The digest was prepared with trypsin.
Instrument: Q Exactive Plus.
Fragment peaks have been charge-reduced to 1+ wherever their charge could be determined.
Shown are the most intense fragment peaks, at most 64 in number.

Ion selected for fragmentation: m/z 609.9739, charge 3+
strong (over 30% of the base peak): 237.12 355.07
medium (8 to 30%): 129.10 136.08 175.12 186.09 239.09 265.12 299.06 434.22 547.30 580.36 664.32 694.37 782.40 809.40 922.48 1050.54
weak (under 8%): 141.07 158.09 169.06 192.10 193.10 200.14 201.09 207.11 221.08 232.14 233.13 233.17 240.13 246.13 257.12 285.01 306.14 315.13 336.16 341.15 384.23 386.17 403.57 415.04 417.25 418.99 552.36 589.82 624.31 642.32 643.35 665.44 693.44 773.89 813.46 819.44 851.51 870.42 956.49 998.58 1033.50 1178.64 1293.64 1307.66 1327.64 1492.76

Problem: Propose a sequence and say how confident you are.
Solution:
1. TYANAEKQLDFIC[Carbamidomethyl]VR (confidence 99%)

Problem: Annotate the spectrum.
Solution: 237.12 (a2), 809.40 (y6), 1050.54 (y8), 694.37 (y5), 922.48 (y7), 265.12 (b2), 136.08 (imm(Y)), 434.22 (y3), 547.30 (y4), 186.09 (internal AN), 782.40 (y13²⁺), 175.12 (y1), 1178.64 (y9), 257.12 (internal ANA), 1492.76 (y12), 773.89 (y13-NH3²⁺), 158.09 (y1-NH3), 589.82 (y9²⁺), 315.13 (internal NAE), 201.09 (internal AE), 386.17 (internal ANAE), 336.16 (b3), 1033.50 (y8-NH3)